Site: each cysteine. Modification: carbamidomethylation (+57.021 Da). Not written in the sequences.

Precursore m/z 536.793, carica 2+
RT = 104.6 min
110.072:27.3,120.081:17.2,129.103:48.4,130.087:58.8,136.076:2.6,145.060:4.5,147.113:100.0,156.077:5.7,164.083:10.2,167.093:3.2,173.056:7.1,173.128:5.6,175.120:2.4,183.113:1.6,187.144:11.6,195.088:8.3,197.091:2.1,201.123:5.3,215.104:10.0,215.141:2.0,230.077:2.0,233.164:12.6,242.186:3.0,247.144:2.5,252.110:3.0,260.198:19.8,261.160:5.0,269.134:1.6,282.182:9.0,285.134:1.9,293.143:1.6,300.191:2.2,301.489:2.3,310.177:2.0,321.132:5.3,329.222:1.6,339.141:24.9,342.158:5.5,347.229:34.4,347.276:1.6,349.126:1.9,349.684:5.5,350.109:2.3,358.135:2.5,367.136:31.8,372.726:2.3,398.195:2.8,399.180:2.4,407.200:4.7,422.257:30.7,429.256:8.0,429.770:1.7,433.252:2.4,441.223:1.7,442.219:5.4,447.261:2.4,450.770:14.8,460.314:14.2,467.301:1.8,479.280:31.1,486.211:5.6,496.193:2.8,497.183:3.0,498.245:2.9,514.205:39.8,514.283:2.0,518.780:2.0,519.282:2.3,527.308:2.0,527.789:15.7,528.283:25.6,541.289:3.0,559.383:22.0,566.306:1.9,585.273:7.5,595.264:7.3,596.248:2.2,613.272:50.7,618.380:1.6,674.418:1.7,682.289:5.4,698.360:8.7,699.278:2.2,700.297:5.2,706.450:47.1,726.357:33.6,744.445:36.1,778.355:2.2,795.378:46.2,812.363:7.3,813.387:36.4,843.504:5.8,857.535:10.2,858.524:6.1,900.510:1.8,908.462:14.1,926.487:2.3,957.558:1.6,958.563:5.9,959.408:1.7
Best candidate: HFNDVSLLK (99%)
Modified residues: none | Formula: C49H77N13O14 | Theoretical neutral mass: 1071.5713 Da | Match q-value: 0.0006 | Protein: Phosphatidylinositol 3-kinase (DDB_G0280813, Q54UU9) | Order taken from the database: H1-F2
Annotated peaks: 110.07 is immonium H, 120.08 is immonium F, 129.10 is y1-H2O+, 130.09 is y1-NH3+, 147.11 is y1+, 173.13 is internal SL-CO, 183.11 is internal SL-H2O, 201.12 is internal SL, 215.10 is internal DV, 230.08 is internal ND, 242.19 is y2-H2O+, 260.20 is y2+, 282.18 is internal VSL-H2O, 285.13 is b2+, 300.19 is internal VSL, 398.20 is b7-H2O++, 399.18 is b3+, 407.20 is b7++, 460.31 is y4+, 486.21 is a4+, 496.19 is b4-H2O+, 497.18 is b4-NH3+, 514.21 is b4+, 527.79 is precursor-H2O++, 528.28 is precursor-NH3++, 559.38 is y5+, 595.26 is b5-H2O+, 596.25 is b5-NH3+, 613.27 is b5+, 674.42 is y6+, 682.29 is b6-H2O+, 700.30 is b6+, 795.38 is b7-H2O+, 813.39 is b7+, 908.46 is b8-H2O+, 926.49 is b8+

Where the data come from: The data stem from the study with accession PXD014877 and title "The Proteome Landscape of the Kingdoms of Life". The sample: organism: Gallus gallus; fraction: high-pH fraction 7. Proteins were subjected to digestion with trypsin. Fragmentation was carried out by HCD, with Q Exactive as the instrument.